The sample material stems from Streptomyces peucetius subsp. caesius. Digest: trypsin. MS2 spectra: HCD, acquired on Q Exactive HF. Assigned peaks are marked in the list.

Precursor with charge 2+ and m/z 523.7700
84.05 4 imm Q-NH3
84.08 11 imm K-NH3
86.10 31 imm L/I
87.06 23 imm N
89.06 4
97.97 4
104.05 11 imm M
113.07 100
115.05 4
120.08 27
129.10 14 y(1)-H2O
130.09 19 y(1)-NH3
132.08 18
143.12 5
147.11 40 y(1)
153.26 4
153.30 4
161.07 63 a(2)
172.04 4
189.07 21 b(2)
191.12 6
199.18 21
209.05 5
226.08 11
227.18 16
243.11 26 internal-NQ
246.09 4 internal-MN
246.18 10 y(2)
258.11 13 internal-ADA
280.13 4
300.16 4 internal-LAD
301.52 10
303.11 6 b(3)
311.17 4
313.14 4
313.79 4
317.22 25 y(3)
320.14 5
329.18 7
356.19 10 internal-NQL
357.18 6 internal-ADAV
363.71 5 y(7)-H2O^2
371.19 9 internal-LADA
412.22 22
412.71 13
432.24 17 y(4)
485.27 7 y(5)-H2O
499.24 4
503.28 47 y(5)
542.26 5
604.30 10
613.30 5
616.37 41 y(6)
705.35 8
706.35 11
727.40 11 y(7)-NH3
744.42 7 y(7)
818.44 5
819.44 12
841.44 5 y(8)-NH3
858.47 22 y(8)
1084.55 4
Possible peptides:
1) GMNQLADAVK | 0.99
Modified residues: none; Calculated monoisotopic mass: 1045.5226 Da; Bond coverage: 8 of 9; Observed mass: 1045.525 Da; Residues the ladder does not order: G1-M2